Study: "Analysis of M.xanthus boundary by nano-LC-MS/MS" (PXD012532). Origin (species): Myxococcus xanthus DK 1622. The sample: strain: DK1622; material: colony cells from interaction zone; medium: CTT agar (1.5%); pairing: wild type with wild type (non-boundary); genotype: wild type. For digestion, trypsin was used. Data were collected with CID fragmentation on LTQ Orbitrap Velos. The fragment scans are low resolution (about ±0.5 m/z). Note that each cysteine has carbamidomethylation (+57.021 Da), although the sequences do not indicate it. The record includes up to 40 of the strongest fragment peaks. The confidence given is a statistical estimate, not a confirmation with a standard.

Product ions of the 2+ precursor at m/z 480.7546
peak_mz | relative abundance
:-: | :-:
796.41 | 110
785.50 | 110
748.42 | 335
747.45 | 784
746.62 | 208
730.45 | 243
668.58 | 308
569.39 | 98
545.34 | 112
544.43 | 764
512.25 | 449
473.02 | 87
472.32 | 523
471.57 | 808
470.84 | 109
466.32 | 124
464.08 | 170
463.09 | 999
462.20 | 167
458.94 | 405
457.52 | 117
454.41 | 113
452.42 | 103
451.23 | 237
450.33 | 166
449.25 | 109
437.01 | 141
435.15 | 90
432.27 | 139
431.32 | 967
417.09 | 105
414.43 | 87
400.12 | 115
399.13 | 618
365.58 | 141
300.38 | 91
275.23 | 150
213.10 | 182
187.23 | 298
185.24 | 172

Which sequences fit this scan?
ETGELGVQK, probability 0.99

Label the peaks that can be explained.
275.23 -> y2, 431.32 -> y4, 544.43 -> y5, 730.45 -> y7, 417.09 -> b4, 213.10 -> b2-H2O, 399.13 -> b4-H2O, 512.25 -> b5-H2O, 569.39 -> b6-H2O, 796.41 -> b8-H2O, 471.57 -> parent-H2O^2, 400.12 -> b4-H2O M+1, 432.27 -> y4 M+1, 545.34 -> y5 M+1

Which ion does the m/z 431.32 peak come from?
The signal at m/z 431.32 corresponds to y4, namely the last 4 residues (GVQK), charge 1+.

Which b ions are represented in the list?
b4.

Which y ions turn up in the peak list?
y2, y4, y5 and y7.

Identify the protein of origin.
Response regulator (MXAN_6627, Q1CXX8), residues 260 to 268.